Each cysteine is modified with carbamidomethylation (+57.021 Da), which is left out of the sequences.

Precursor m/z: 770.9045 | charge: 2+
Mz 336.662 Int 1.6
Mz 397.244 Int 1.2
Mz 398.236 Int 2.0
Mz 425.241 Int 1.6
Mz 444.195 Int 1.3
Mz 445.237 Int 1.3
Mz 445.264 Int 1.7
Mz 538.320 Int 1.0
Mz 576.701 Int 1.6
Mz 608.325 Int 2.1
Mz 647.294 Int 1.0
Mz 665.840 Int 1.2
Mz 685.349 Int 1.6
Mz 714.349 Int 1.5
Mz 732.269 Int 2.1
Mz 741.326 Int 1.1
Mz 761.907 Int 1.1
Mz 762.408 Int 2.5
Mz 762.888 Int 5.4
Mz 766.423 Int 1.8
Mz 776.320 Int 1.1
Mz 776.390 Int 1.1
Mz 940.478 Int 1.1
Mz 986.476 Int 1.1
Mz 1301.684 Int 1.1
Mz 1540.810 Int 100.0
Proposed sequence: IPDVLLDNTDRNR
Confidence in the match: highly likely, 90%
Other contenders: n/a
Formula: C64H109N21O23 | Calculated monoisotopic mass: 1539.8005 Da | Precursor mass error: -3.9 ppm | Bonds covered: 6 of 12 | Precursor neutral mass: 1539.794 Da
Peak labels: 1540.810 p | 608.325 y10 2+ | 766.423 b7 | 445.264 y3 | 425.241 b4 | 397.244 a4 | 665.840 y11 2+ | 761.907 p-H2O 2+ | 986.476 y8-NH3 | 538.320 b5

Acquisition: The biological source of the sample is Flavobacterium johnsoniae. Sample conditions: medium: CYE medium. Cleavage enzyme: trypsin. Measured on timsTOF Pro.